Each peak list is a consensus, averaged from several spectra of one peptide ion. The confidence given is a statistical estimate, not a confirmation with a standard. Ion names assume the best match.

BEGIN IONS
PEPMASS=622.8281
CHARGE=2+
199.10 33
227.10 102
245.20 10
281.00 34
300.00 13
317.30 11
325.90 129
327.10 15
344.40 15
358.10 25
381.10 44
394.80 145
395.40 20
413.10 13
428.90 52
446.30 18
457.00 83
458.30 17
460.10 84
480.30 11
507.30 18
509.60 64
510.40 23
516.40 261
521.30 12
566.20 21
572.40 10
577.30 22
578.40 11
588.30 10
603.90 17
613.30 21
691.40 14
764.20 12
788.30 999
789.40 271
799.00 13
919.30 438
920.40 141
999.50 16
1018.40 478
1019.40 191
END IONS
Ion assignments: y5 577.30, y7 788.30, y7++ 394.80, y8 919.30, y8++ 460.10, y9 1018.40, y9++ 509.60, y10++ 566.20, b2 227.10, b3 325.90, b4 457.00, a2 199.10, y5 isotope 578.40, y7 isotope 789.40, y8 isotope 920.40, y9 isotope 1019.40
Proposed sequence: ILVMPNMEAAR
Assignment confidence: 99%
Runners-up: nothing close
Formula: C53H93N15O15S2
Share of listed intensity explained: 82%
Source protein: NADP-dependent malic enzyme (maeB, P76558)
Organism: Escherichia coli

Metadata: The sample is from Escherichia coli. Tandem mass spectra were obtained by CID. Fragment tolerance: 0.5 m/z.